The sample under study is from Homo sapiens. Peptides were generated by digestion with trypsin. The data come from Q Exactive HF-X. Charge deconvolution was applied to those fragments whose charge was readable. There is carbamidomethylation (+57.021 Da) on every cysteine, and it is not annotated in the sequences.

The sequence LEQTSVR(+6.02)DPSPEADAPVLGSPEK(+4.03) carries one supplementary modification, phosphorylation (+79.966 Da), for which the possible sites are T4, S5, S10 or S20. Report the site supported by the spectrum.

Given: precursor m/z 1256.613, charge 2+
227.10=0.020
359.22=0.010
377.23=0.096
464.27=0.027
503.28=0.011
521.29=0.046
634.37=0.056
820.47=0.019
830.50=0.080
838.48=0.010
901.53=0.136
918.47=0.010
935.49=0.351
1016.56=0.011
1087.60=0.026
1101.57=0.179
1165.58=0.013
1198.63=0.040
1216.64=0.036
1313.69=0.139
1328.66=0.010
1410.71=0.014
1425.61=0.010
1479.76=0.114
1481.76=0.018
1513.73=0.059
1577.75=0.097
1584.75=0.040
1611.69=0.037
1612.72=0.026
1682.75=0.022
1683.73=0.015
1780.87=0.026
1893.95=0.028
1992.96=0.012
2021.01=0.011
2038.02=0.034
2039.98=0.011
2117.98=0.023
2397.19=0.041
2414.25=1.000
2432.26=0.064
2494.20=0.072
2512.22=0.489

b7 at 820.47, b8 at 935.49 and y15 at 1577.75 can be explained by S10 but not by S5. b7 at 820.47, b8 at 935.49 and y15 at 1577.75 will fit S10 but will not fit T4. The modification must be on S10, not on S20, to fit y8 at 830.50, y9 at 901.53 and y13 at 1313.69. The modification is on S10: LEQTSVR(+6.02)DPS(+79.97)PEADAPVLGSPEK(+4.03).

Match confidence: secure
Matched peaks: {"227.10": "int(PE)", "359.22": "y3-H2O", "377.23": "y3", "464.27": "y4", "503.28": "y5-H2O", "521.29": "y5", "634.37": "y6", "820.47": "b7", "830.50": "y8", "901.53": "y9", "918.47": "b8-NH3", "935.49": "b8", "1016.56": "y10", "1087.60": "y11", "1101.57": "b10-H3PO4", "1198.63": "b11-H3PO4", "1216.64": "y12", "1313.69": "y13", "1479.76": "y15-H3PO4", "1513.73": "b14-H3PO4", "1577.75": "y15", "1584.75": "b15-H3PO4", "1611.69": "b14", "1682.75": "b15", "1780.87": "b17-H3PO4", "1893.95": "b18-H3PO4", "2038.02": "b20-H3PO4", "2117.98": "b20-H2O", "2512.22": "precursor"}